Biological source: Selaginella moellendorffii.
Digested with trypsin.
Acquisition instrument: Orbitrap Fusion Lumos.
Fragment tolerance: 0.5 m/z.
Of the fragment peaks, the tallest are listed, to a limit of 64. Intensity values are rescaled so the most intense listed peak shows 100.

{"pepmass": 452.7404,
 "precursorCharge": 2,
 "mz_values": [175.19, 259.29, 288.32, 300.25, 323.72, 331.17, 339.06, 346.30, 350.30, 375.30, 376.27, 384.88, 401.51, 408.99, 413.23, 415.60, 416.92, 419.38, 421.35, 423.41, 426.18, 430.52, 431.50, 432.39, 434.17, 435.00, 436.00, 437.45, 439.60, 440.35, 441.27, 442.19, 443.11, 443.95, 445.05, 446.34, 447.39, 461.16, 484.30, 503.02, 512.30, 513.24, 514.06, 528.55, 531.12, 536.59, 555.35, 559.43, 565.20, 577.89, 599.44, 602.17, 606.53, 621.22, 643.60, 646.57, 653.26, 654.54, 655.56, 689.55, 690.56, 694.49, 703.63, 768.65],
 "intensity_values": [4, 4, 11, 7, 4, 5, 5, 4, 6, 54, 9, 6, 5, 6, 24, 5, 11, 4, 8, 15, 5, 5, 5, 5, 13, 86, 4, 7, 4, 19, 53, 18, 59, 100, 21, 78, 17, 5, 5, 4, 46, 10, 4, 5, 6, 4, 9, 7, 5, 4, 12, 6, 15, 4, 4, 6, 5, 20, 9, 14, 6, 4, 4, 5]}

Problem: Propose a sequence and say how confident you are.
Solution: EESLASLR
Probability correct: 99%

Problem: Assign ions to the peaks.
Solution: y1 (175.19), y2 (288.32), b3 (346.30), y3 (375.30), y3 iso1 (376.27), b4-H2O (441.27), b4-H2O iso1 (442.19), p-H2O 2+ (443.95), y4 (446.34), y4 iso1 (447.39), b5-H2O (512.30), b5-H2O iso1 (513.24), y5 (559.43), b6-H2O (599.44), y6 (646.57)